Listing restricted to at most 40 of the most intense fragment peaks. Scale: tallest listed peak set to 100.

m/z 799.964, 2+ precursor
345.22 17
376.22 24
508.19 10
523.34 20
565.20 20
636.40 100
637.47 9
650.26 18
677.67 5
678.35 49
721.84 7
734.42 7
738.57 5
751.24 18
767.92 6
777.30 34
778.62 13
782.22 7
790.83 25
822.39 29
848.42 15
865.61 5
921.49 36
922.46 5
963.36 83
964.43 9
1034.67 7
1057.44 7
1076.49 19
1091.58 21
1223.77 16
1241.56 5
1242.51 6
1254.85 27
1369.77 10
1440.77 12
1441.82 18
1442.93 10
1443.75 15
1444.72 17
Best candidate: (+229.16)-DYGIVADLFK(+229.16) (confidence 99%)
Molecular formula: C70[13C]8H121N13[15N]2O20
Monoisotopic mass: 1597.9121 Da
Explained intensity: 79%
Protein: Electron transfer flavoprotein subunit alpha, mitochondrial (Etfa, Q99LC5)
Taxon: Mus musculus
Neutral mass: 1597.913 Da
Stretches of unproven order: none
Peak annotations:
636.40  y3
963.36  b7
678.35  b4
921.49  y6
777.30  b5
822.39  y5
1254.85  y9
790.83  p-H2O^2
376.22  y1
1091.58  y8
565.20  b3
523.34  y2
1076.49  b8
650.26  a4
751.24  y4
345.22  b1
848.42  b6
508.19  b2
964.43  b7 13C
637.47  y3 13C
1034.67  y7
734.42  y4-NH3
922.46  y6 13C

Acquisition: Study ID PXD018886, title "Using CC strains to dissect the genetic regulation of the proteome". Taxonomy: Mus musculus. Conditions of this sample: material: liver; strain: Collaborative Cross inbred strains (mixed); mixed: 10 Collaborative Cross mice of both sexes plus pooled reference channel. Peptides were generated by digestion with trypsin. Fragment spectra were generated by CID and measured on Orbitrap Fusion Lumos. Fragment masses are of low resolution, good to about 0.5 m/z.